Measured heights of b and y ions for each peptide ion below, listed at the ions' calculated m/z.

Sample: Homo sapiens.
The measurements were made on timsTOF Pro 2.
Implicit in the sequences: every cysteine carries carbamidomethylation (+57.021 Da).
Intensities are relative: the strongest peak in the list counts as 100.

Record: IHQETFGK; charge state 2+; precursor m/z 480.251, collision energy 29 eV
251.150,67 (b2+)
452.250,69 (y4+)
581.293,62 (y5+)
709.352,100 (y6+)
756.367,45 (b6+)
813.389,44 (b7+)
846.410,46 (y7+)

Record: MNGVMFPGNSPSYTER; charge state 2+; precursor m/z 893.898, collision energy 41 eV
402.181,30 (b4+)
405.209,100 (y3+)
533.221,92 (b5+)
680.289,39 (b6+)
752.357,42 (y6+)
839.389,58 (y7+)
1035.439,80 (b10+)
1107.506,37 (y10+)
1254.575,49 (y11+)
1385.615,53 (y12+)

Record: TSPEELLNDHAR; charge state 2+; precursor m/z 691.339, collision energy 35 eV
383.215,57 (y3+)
415.182,83 (b4+)
498.242,98 (y4+)
612.285,86 (y5+)
725.369,76 (y6+)
838.453,100 (y7+)
967.496,60 (y8+)
1193.591,50 (y10+)

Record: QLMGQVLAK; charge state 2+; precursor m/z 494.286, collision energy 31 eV
331.234,89 (y3+)
430.302,9 (y4+)
558.270,13 (b5+)
558.361,62 (y5+)
615.382,77 (y6+)
657.339,35 (b6+)
746.423,100 (y7+)
859.507,32 (y8+)

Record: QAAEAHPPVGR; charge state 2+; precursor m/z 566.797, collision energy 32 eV
400.183,78 (b4+)
525.314,49 (y5+)
608.279,36 (b6+)
662.373,100 (y6+)
733.410,63 (y7+)
862.453,41 (y8+)
933.490,38 (y9+)
1004.527,64 (y10+)